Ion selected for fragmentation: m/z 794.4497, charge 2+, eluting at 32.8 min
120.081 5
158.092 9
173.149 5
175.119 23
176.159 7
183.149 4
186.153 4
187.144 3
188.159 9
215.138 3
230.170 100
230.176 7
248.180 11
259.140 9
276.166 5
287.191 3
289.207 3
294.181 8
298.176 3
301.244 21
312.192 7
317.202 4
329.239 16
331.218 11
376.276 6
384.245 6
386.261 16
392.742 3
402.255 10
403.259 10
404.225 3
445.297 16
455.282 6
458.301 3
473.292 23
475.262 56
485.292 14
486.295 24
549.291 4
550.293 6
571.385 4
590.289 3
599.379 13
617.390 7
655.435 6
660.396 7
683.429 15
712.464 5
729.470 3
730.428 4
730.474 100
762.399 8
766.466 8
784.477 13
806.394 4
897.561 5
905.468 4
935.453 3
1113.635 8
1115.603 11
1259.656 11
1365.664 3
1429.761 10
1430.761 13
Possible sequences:
  [+229.1629]-VGSPLTLTDAQTR: 99%
Elemental formula: C65[13C]4H119N18[15N]O23; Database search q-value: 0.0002; Organism: Rattus norvegicus; Precursor neutral mass: 1586.885 Da; Residues whose order the peaks leave open: P4-L5
Peak annotations: y1 175.12; y2 276.17; y3 404.23; y4 475.26; y5 590.29; y8 905.47; y10 1115.60; y12 1259.66; b1 329.24; b2 386.26; b3 473.29; b5 683.43; b6 784.48; b7 897.56; b9 1113.64; y1-17 158.09; y2-17 259.14; b3-18 455.28; b6-18 766.47; a1 301.24; a3 445.30; a5 655.44; internal-PLT-18 294.18; internal-SPL 298.18; internal-PLT 312.19; intact tag 230.17

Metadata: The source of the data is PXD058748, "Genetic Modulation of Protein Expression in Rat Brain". Organism: Rattus norvegicus. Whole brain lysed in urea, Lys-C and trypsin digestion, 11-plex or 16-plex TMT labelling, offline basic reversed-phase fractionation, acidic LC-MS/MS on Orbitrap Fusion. Sample details: material: whole brain. Digestion was done with trypsin. MS instrument: Orbitrap Fusion | fragmentation: HCD.